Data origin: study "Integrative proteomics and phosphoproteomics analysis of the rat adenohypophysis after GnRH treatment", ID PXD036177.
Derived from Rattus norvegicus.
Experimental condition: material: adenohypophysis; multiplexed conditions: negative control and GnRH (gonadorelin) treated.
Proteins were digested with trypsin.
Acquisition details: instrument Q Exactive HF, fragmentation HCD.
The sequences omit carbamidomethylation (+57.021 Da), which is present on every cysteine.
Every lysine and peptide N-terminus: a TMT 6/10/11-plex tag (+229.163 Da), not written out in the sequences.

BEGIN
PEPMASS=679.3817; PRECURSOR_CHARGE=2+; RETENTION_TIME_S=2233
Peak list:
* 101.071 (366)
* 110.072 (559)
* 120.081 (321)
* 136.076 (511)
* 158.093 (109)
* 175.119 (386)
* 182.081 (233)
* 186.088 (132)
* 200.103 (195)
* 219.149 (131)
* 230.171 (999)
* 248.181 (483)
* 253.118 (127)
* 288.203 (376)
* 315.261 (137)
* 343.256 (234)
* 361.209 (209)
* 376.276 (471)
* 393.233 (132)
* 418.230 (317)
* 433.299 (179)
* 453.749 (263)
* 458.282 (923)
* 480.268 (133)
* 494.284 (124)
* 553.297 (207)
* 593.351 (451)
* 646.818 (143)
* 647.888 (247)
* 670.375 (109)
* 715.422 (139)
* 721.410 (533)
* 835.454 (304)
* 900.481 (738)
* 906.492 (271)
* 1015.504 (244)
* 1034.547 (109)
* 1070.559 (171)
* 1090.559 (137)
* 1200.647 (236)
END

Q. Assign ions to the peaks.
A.
y1-NH3+	158.093
y1+	175.119
whole tag	230.171
y2+	288.203
a1+	315.261
b1+	343.256
b2+	458.282
precursor-H2O++	670.375
b5+	715.422
y8+	900.481
y9+	1015.504
b8+	1070.559

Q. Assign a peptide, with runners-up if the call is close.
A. IN[+0.9840]GLSPEEIR
Probability correct: 99%